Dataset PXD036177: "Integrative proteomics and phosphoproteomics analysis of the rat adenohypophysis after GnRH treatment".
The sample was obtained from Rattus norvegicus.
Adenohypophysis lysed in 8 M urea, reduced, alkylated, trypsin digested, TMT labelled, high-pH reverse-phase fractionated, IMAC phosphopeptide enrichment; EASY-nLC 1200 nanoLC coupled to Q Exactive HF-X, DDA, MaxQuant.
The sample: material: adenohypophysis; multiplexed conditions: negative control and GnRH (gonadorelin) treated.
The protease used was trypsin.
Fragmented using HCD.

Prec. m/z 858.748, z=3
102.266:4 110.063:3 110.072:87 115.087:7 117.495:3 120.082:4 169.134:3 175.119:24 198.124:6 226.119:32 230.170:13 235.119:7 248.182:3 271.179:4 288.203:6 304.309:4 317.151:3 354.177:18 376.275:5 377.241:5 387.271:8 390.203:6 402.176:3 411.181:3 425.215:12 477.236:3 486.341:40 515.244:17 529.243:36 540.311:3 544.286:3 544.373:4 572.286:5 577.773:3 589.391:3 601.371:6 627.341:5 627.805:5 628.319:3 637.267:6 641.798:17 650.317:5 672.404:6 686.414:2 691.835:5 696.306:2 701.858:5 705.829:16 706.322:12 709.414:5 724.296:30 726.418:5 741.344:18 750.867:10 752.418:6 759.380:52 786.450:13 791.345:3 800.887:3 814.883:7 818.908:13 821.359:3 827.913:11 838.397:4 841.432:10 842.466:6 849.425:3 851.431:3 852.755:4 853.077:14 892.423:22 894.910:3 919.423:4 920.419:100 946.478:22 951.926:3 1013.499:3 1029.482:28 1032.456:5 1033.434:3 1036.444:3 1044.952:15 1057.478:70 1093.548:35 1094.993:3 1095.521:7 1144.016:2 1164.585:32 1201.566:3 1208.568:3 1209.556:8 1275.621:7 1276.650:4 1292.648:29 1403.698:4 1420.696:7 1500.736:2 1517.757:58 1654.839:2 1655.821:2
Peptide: (tmt)-C(cam)SC(cam)SPVHPQQAFC(cam)NADVVIR, probability 0.99
Modified residues: a TMT 6/10/11-plex tag on the N-terminus, carbamidomethylation on C1, carbamidomethylation on C3 and carbamidomethylation on C13
Formula: C105[13C]4H173N32[15N]O33S3
Bonds covered: 19 of 19
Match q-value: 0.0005
Neutral mass: 2573.222 Da
Specificity: one end was not made by the enzyme
Assigned peaks:
175.119 y1
288.203 y2
387.271 y3
486.341 y4
601.371 y5
672.404 y6
786.450 y7
946.478 y8
1093.548 y9
1164.585 y10
1292.648 y11
1420.696 y12
1517.757 y13
759.380 y13(2+)
827.913 y14(2+)
390.203 b1
477.236 b2
637.267 b3
724.296 b4
821.359 b5
920.419 b6
1057.478 b7
529.243 b7(2+)
577.773 b8(2+)
641.798 b9(2+)
705.829 b10(2+)
741.344 b11(2+)
814.883 b12(2+)
951.926 b14(2+)
1044.952 b16(2+)
1144.016 b18(2+)
271.179 y2-17
1275.621 y11-17
701.858 y12-18(2+)
1500.736 y13-17
750.867 y13-17(2+)
818.908 y14-18(2+)
1036.444 b16-17(2+)
696.306 a4
892.423 a6
1029.482 a7
852.755 precursor-18(3+)
853.077 precursor-17(3+)
198.124 internal PQ-28
226.119 internal PQ
235.119 internal HP
354.177 internal PQQ
425.215 internal PQQA
572.286 internal PQQAF
110.072 imm H
120.082 imm F
230.170 intact tag